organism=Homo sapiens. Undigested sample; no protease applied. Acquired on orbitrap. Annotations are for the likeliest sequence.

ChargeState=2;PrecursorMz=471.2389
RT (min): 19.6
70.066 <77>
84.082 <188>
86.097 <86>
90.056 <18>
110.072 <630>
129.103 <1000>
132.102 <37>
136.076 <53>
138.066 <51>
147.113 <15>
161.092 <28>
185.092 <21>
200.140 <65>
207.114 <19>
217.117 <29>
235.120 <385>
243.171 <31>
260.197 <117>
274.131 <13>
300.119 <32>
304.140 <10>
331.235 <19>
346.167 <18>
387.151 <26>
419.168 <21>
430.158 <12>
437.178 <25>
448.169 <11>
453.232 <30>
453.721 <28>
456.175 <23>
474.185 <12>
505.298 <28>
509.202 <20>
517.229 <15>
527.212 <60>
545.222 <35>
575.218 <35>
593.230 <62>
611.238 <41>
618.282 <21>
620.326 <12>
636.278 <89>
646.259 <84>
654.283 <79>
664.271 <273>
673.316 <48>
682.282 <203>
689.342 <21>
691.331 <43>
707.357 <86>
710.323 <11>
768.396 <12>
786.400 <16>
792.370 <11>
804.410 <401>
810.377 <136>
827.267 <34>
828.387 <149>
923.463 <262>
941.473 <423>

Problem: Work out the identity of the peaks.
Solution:
* 110.07 = imm. H
* 941.47 = p
* 804.41 = y_8
* 235.12 = b_2
* 664.27 = b_7-H2O
* 682.28 = b_7
* 84.08 = imm. K-NH3
* 810.38 = b_8
* 260.20 = y_2
* 86.10 = imm. L/I
* 707.36 = y_7
* 654.28 = a_7
* 70.07 = imm. P
* 200.14 = int. AK
* 593.23 = b_6-H2O
* 611.24 = b_6
* 132.10 = y_1
* 545.22 = int. PSDSSA
* 300.12 = int. PSD
* 243.17 = y_2-NH3
* 505.30 = y_5
* 387.15 = int. PSDS
* 437.18 = b_4
* 689.34 = y_7-H2O
* 185.09 = int. PS
* 419.17 = b_4-H2O
* 331.24 = y_3
* 786.40 = y_8-H2O
* 620.33 = y_6
* 474.19 = int. PSDSS
* 792.37 = b_8-H2O
* 304.14 = b_3-H2O

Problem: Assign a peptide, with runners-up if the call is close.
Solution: HPSDSSAKL
Reliability: confident

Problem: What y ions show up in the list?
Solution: y1, y2, y3, y5, y6, y7 and y8.

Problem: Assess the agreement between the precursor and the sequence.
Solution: The error is +1.9 ppm, given a calculated m/z of 471.2380.